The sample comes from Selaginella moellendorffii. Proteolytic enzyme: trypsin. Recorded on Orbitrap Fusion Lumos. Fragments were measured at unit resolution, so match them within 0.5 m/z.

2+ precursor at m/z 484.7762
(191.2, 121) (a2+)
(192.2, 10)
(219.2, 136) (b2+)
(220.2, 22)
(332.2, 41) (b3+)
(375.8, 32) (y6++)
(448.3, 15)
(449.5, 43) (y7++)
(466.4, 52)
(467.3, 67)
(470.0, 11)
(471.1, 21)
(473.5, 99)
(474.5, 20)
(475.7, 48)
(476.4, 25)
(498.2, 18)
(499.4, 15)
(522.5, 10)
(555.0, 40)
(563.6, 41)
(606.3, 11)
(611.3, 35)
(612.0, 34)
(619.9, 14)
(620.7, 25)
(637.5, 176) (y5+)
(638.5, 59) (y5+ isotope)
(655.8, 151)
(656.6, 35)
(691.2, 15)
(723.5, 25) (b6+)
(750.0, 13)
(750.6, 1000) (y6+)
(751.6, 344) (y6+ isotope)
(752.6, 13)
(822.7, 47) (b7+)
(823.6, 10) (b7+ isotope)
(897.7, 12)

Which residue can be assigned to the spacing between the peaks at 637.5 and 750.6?
It works out to 113.1, which fits leucine or isoleucine (L/I) (residue mass 113.1).

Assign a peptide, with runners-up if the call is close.
AFLDYIVK
P(correct): 99%
Lower-ranked matches: nothing close

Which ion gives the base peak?
The peak at m/z 750.6 is the ion y6+, which here means the last 6 residues (LDYIVK), charge 1+.

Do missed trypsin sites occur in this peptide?
None were missed.

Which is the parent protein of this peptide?
DJ-1/PfpI domain-containing protein (SELMODRAFT_270751, D8RD66), residues 82 to 89; it is shared, with other genes numbering 1.

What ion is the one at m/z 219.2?
m/z 219.2 corresponds to b2+, i.e. the first 2 residues (AF), charge 1+.